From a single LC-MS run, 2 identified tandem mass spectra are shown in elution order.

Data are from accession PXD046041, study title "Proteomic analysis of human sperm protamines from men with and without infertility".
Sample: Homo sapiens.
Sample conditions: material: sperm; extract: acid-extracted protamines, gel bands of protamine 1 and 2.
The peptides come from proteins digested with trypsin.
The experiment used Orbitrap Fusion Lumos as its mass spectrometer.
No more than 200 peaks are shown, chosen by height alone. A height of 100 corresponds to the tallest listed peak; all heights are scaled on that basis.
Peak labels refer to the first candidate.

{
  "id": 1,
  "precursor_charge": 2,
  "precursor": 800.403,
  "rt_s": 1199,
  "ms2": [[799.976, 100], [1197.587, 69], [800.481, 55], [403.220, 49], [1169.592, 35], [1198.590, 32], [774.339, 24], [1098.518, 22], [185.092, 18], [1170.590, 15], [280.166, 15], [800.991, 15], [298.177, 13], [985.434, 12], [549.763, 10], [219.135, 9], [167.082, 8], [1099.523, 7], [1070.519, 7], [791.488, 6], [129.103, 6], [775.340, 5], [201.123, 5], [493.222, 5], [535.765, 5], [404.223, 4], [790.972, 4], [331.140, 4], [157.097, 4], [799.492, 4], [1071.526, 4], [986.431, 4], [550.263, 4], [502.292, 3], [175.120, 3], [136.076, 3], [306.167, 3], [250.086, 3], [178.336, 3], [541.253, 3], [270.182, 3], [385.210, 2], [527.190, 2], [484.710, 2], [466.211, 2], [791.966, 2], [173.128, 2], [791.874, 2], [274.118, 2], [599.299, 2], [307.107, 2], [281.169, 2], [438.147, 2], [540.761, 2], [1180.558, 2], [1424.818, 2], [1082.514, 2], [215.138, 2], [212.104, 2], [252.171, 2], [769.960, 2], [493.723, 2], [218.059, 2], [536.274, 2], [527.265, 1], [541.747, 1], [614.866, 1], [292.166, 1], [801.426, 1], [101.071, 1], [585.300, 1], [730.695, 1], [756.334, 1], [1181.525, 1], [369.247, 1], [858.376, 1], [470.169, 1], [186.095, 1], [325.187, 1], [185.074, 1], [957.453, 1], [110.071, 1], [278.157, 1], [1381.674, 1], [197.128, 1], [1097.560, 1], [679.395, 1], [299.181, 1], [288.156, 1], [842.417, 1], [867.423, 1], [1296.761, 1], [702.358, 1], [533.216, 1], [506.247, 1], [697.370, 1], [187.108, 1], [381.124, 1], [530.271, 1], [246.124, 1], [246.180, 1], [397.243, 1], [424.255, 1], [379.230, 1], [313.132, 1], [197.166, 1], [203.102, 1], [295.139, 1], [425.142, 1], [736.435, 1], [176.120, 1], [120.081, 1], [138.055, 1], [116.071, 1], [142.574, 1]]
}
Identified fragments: a2 101.07, int PS-CO 157.10, int PS-H2O 167.08, int PS 185.09, int PS+i 186.10, int VP 197.13, y2-H2O 201.12, int PN 212.10, y2 219.14, int PSI-H2O 280.17, int PSI-H2O+i 281.17, y3-H2O 288.16, int PSI 298.18, int PSI+i 299.18, y3 306.17, int PNL 325.19, y4-H2O 385.21, int LVPS 397.24, y4 403.22, y4+i 404.22, int PNLV 424.26, b10-NH3²⁺ 484.71, b10²⁺ 493.22, b10²⁺+i 493.72, y5 502.29, b6 530.27, b11-H2O²⁺ 540.76, b11-NH3²⁺ 541.25, b11²⁺ 549.76, b11²⁺+i 550.26, b12²⁺ 599.30, b8-H2O 756.33, b8 774.34, b8+i 775.34, b10 985.43, b10+i 986.43, a11 1070.52, a11+i 1071.53, b11 1098.52, b11+i 1099.52, a12 1169.59, a12+i 1170.59, b12-NH3 1180.56, b12 1197.59, b12+i 1198.59, b14 1381.67
ID: GASGTREDPNLVPSIS (prob. 0.90)
Matched intensity: 60%
Backbone bonds with an ion: 7 of 15
Protein match: Cytochrome c oxidase subunit 5B, mitochondrial (COX5B, P10606)
Residues: 69-84
Neutral mass: 1598.791 Da
Termini: one end was not made by the enzyme

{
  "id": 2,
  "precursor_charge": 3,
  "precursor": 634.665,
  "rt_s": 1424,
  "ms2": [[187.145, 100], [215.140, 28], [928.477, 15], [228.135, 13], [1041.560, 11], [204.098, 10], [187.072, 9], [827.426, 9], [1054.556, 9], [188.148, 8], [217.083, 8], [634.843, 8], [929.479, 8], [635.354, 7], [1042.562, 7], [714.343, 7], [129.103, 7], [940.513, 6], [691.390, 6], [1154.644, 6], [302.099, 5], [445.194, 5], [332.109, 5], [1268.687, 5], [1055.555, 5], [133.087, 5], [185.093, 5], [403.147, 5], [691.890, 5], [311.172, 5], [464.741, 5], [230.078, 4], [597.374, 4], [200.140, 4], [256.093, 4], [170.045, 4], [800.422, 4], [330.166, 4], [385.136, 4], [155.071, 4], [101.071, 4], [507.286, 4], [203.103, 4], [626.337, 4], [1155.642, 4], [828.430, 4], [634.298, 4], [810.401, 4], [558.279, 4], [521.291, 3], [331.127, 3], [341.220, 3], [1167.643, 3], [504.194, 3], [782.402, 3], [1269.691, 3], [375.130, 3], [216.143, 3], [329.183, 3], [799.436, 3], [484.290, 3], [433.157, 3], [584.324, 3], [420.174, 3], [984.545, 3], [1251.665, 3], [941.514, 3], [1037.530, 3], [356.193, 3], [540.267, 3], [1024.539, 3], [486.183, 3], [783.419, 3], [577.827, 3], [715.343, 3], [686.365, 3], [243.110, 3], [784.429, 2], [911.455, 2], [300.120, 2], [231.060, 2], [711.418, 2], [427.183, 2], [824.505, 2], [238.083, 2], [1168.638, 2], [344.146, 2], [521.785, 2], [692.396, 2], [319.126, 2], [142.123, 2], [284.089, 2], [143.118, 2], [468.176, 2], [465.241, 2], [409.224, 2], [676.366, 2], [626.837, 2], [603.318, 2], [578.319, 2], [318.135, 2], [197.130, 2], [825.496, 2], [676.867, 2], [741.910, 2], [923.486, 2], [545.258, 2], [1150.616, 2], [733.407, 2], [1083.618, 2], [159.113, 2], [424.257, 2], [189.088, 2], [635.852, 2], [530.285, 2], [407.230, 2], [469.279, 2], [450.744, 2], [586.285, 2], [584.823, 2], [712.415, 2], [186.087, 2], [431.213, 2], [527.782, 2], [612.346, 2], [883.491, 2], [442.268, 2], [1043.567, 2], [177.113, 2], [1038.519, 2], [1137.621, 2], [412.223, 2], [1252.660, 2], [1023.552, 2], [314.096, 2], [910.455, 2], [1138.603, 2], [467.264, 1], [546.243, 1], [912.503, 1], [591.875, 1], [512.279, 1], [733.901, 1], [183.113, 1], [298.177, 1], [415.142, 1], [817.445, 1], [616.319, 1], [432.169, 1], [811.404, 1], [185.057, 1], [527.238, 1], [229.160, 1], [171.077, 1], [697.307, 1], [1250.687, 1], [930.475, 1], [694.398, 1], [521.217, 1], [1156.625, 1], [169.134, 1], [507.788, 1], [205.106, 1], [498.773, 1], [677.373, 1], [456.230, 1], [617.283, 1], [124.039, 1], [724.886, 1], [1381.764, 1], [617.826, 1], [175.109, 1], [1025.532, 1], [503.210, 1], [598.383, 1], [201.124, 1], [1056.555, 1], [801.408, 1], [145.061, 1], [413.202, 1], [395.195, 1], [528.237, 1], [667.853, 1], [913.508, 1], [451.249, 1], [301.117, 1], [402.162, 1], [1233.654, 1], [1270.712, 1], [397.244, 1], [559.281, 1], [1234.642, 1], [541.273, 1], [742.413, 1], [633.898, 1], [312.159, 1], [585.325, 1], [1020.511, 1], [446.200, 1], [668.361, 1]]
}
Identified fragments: immonium Q 101.07, int TT-CO 175.11, int TT-H2O 185.09, y2-H2O 186.09, y2-NH3 187.07, a2 187.15, a2+i 188.15, int TD-CO 189.09, b2-H2O 197.13, int LN-CO 200.14, int TT 203.10, y2 204.10, b2 215.14, b2+i 216.14, int TD 217.08, int LN 228.14, int DN 230.08, int DD 231.06, int NQ 243.11, y3-H2O 301.12, y3-NH3 302.10, int NLT-H2O 311.17, b3-H2O 312.16, y3 319.13, int NLT 329.18, b3 330.17, int TDN 331.13, int ILN 341.22, int IDD 344.15, int NQI 356.19, y4-H2O 402.16, y4-NH3 403.15, y4 420.17, b4-H2O 427.18, int LTTD 431.21, int LNLT 442.27, b4 445.19, b4+i 446.20, b8-NH3²⁺ 456.23, b8²⁺ 464.74, b8²⁺+i 465.24, int NQIL 469.28, int LKNQ 484.29, y5-H2O 503.21, y5-NH3 504.19, b9-H2O²⁺ 512.28, y5 521.22, a5 530.29, b5-H2O 540.27, b5-H2O+i 541.27, b5 558.28, b5+i 559.28, b10²⁺ 577.83, y6-NH3 617.28, b11-NH3²⁺ 626.34, b11-NH3²⁺+i 626.84, b12²⁺ 691.39, b12²⁺+i 691.89, b12²⁺+2i 692.40, b13-NH3²⁺ 733.41, b13²⁺ 741.91, b13²⁺+i 742.41, b7-H2O 782.40, b7 800.42, b8-NH3 911.46, b8 928.48, b8+i 929.48, b8+2i 930.48, b9-H2O 1023.55, b9-NH3 1024.54, b9 1041.56, b9+i 1042.56, b9+2i 1043.57, b10-NH3 1137.62, b10 1154.64, b10+i 1155.64, b11-H2O 1250.69, b11-NH3 1251.67, b11-NH3+i 1252.66, b11 1268.69, b11+i 1269.69, b12 1381.76
ID: TIDDLKNQILNLTTDNA (prob. 0.99)
Matched intensity: 60%
Backbone bonds with an ion: 13 of 16
Protein match: Keratin, type I cytoskeletal 10 (KRT10, P13645)
Residues: 202-218
Neutral mass: 1900.973 Da
Termini: one end was not made by the enzyme